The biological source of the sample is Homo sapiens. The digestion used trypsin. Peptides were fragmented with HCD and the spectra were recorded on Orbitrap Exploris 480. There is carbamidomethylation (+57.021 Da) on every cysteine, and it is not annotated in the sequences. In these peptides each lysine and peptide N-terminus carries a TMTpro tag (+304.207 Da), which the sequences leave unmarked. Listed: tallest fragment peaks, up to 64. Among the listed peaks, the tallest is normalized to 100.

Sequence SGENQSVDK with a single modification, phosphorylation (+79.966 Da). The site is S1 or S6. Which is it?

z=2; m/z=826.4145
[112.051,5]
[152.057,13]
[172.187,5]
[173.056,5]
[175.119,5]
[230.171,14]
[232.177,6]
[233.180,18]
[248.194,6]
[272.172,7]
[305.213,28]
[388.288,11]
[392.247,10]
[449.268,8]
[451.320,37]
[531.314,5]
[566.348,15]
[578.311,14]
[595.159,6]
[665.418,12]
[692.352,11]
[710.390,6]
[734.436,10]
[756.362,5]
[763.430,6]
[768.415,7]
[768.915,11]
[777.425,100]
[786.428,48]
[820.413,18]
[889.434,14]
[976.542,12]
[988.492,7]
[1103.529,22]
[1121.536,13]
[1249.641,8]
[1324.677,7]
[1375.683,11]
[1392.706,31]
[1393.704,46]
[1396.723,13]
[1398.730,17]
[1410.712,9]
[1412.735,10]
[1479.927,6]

The site of modification is S6; the peptide is SGENQS(ph)VDK. b3 at 578.311, b4 at 692.352 and b5 at 820.413 will fit S6 but will not fit S1.

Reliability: confident, 99%
Ions assigned: 305.213: whole tag, 392.247: b1, 449.268: b2, 451.320: y1, 566.348: y2, 578.311: b3, 665.418: y3, 692.352: b4, 734.436: y4-98, 777.425: prec-98^2+, 820.413: b5, 889.434: b6-98, 976.542: y6-98, 1103.529: b8-98